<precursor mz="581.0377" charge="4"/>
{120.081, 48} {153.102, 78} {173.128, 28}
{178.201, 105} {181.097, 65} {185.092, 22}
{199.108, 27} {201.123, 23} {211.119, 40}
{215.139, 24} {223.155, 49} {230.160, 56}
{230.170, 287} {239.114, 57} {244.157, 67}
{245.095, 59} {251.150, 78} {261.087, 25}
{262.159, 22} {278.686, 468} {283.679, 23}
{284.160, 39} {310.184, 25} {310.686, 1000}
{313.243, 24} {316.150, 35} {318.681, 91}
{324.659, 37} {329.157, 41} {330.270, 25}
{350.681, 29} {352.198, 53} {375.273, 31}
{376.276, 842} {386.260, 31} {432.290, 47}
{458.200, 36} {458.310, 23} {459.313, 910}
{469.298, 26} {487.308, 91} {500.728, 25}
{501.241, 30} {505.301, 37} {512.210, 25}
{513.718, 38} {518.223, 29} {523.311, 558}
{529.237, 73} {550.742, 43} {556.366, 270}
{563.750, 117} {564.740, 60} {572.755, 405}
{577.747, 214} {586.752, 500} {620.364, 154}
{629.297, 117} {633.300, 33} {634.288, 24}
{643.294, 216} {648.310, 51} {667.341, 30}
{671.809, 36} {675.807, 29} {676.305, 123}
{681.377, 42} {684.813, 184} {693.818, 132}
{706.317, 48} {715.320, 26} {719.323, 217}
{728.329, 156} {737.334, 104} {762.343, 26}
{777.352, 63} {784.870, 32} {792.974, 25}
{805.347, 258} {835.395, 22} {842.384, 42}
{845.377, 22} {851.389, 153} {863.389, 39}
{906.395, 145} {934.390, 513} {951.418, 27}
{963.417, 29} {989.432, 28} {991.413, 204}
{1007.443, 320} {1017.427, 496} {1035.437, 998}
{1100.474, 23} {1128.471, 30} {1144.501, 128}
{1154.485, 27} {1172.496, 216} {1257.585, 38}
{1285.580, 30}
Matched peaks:
376.276 y(1)
523.311 y(2)
262.159 y(2)++
620.364 y(3)
310.686 y(3)++
329.157 b(3)
458.200 b(4)
529.237 b(5)
676.305 b(6)
805.347 b(7)
934.390 b(8)
1035.437 b(9)
518.223 b(9)++
1172.496 b(10)
586.752 b(10)++
1285.580 b(11)
643.294 b(11)++
693.818 b(12)++
737.334 b(13)++
851.389 b(15)++
459.313 y(2)-CH4SO
505.301 y(2)-H2O
230.160 y(2)-CH4SO++
556.366 y(3)-CH4SO
278.686 y(3)-CH4SO++
512.210 b(5)-NH3
1017.427 b(9)-H2O
1154.485 b(10)-H2O
577.747 b(10)-H2O++
634.288 b(11)-H2O++
684.813 b(12)-H2O++
728.329 b(13)-H2O++
784.870 b(14)-H2O++
842.384 b(15)-H2O++
501.241 a(5)
648.310 a(6)
777.352 a(7)
906.395 a(8)
1007.443 a(9)
1144.501 a(10)
1257.585 a(11)
173.128 int(SL-CO)
201.123 int(SL)
211.119 int(TH-CO)
215.139 int(LT)
223.155 int(HL-CO)
239.114 int(TH)
245.095 int(PM(ox))
251.150 int(HL)
316.150 int(SLD)
352.198 int(THL)
120.081 imm. F
230.170 intact tag
Call: GDREAFEETHLTSLDPM(ox)K(tmt) - 0.99
Formula: C96[13C]4H158N25[15N]O35S
Calculated monoisotopic mass: 2320.1208 Da
Precursor mass error: +0.4 ppm
Backbone bonds with an ion: 14 of 17
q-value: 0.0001
Protein match: Pyridoxine-5'-phosphate oxidase (Pnpo, Q91XF0)
Protein's organism: Mus musculus
Neutral mass: 2320.122 Da

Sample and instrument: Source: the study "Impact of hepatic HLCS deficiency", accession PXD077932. Taxon: Mus musculus. Sample details: run type: fraction series; material: liver; genotype: Hlcs floxed; time: 24 h fasted; tmt mix: eGFP-injected control and iCre-injected Hlcs liver knockout; fraction: 9. Enzymatic digestion was performed using trypsin. The measurements used Orbitrap Fusion Lumos as the mass spectrometer and HCD for fragmentation.